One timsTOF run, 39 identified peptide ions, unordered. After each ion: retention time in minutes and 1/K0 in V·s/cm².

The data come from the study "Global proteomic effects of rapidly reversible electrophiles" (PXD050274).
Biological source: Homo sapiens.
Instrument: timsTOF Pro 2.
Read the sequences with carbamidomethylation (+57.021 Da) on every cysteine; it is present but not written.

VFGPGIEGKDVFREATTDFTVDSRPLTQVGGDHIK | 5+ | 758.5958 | 38.0 min | 0.959
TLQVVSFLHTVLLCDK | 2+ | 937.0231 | 48.0 min | 1.200
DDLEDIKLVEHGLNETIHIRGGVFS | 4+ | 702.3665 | 43.9 min | 0.928
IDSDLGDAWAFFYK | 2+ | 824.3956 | 47.8 min | 1.073
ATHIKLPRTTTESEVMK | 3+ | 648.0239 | 21.9 min | 0.906
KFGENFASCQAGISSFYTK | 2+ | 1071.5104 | 32.8 min | 1.192
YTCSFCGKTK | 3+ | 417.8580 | 16.9 min | 0.743
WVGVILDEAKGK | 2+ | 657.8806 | 31.2 min | 1.025
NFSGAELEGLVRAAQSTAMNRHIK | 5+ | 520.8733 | 38.9 min | 0.796
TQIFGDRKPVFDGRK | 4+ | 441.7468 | 22.7 min | 0.748
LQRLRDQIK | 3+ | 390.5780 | 16.5 min | 0.708
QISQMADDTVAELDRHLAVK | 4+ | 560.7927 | 36.6 min | 0.823
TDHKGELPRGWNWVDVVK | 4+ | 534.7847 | 33.3 min | 0.850
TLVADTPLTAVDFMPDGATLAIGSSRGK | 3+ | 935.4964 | 44.9 min | 1.150
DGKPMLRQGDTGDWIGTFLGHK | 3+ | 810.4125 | 37.5 min | 1.022
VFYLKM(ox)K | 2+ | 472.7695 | 22.1 min | 0.826
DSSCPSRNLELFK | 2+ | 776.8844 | 29.3 min | 1.054
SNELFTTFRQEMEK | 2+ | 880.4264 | 35.4 min | 1.112
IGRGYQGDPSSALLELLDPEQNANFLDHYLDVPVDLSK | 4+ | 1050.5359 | 54.4 min | 1.008
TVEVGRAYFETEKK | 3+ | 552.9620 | 23.0 min | 0.842
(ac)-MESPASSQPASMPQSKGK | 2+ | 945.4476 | 23.3 min | 1.133
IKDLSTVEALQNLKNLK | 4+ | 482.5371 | 34.2 min | 0.827
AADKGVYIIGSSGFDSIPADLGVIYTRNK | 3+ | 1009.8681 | 42.8 min | 1.182
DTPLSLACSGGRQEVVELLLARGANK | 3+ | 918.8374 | 41.8 min | 1.129
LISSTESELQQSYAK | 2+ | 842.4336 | 27.1 min | 1.066
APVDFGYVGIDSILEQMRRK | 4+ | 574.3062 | 44.9 min | 0.825
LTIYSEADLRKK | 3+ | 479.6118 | 23.7 min | 0.761
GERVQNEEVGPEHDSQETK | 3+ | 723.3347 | 15.1 min | 0.913
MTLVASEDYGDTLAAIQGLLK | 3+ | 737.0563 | 51.8 min | 1.000
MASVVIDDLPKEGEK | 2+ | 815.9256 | 29.4 min | 1.082
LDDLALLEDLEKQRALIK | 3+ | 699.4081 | 42.1 min | 0.948
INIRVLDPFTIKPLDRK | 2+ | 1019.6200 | 36.8 min | 1.204
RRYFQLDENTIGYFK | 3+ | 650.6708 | 32.9 min | 0.881
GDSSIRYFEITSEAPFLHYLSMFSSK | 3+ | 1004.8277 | 50.8 min | 1.061
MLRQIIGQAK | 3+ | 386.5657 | 23.0 min | 0.718
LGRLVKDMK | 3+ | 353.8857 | 17.3 min | 0.725
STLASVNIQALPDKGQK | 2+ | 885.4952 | 28.6 min | 1.124
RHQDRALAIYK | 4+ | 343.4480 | 16.6 min | 0.710
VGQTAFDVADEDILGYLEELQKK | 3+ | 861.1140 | 52.0 min | 1.079